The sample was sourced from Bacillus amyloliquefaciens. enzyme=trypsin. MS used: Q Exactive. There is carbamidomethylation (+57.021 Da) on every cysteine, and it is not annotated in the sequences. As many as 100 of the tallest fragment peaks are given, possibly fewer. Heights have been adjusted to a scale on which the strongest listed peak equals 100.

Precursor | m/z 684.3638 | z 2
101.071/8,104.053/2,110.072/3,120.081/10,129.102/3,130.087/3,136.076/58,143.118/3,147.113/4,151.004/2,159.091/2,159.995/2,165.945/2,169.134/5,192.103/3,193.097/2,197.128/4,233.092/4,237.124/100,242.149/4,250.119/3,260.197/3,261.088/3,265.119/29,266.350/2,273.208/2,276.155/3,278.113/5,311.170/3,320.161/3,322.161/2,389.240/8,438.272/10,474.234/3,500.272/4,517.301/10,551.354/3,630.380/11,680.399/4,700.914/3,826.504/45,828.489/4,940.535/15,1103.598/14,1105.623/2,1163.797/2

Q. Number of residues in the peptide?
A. A total of 11 residues.

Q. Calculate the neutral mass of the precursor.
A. A neutral mass of 1366.713 Da follows from (m/z − 1.00728) × 2.

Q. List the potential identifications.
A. TYYNPVLQLEK
Confidence: 0.99

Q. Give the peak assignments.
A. 147.11 = y1 | 276.16 = y2 | 389.24 = y3 | 517.30 = y4 | 630.38 = y5 | 826.50 = y7 | 265.12 = b2 | 129.10 = y1-18 | 130.09 = y1-17 | 500.27 = y4-17 | 237.12 = a2 | 169.13 = PV-28 internal | 197.13 = PV internal | 242.15 = LQ internal | 250.12 = YN-28 internal | 278.11 = YN internal | 311.17 = NPV internal | 438.27 = PVLQ internal | 474.23 = YNPV internal | 551.35 = PVLQL internal | 680.40 = PVLQLE internal | 101.07 = immonium Q | 136.08 = immonium Y

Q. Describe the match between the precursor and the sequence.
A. The calculated m/z comes out at 684.3639, for an error of -0.2 ppm.

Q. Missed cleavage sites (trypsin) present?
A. No, none.

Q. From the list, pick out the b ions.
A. b2.

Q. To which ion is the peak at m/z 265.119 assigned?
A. m/z 265.119 is labelled b2, which refers to the first 2 residues (TY), charge 1+.